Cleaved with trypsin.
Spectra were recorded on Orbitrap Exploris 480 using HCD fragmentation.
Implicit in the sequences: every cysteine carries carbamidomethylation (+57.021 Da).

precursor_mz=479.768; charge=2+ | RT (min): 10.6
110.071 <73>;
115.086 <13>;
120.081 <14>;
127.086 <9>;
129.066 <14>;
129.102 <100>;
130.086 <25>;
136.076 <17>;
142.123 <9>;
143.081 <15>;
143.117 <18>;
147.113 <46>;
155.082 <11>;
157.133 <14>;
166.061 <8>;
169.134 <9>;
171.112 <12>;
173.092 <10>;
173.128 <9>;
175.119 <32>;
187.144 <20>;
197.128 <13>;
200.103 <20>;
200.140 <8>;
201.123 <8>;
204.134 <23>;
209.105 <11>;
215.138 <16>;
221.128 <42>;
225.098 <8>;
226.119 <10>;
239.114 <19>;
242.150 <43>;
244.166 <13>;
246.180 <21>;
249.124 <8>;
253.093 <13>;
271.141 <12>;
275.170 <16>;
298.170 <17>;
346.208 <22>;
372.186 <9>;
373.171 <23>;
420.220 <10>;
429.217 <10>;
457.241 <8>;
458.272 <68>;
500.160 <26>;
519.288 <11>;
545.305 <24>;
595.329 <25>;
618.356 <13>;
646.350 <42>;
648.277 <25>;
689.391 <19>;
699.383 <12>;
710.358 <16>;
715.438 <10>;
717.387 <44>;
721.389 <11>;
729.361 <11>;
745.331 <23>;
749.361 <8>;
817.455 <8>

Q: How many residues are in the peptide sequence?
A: Its length is 11 residues.

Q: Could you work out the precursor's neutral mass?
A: 957.521 Da, i.e. (m/z − 1.00728) × 2.

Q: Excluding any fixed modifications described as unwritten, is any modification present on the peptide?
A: Modifications to report: none.

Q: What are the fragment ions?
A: 147.113 -> y_1 +K, 204.134 -> y_2 +G, 275.170 -> y_3 +A, 346.208 -> y_4 +A, 545.305 -> y_6 +AQ, 646.350 -> y_7 +T, 717.387 -> y_8 +A, 129.066 -> b_2 +AG, 242.150 -> b_3 +L, 129.102 -> y_1-H2O, 130.086 -> y_1-NH3, 457.241 -> y_5-NH3, 699.383 -> y_8-H2O, 372.186 -> int ATAQ

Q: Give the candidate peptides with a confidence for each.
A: AGLATAQAAGK
Assignment confidence: almost certain, 99%
Likely also present: AAGAAVVSTGR [z=2] - 143.081 -> b_2, 175.119 -> y_1, 200.103 -> b_3, 271.141 -> b_4, 420.220 -> y_4, 519.288 -> y_5, 618.356 -> y_6, 689.391 -> y_7, 817.455 -> y_9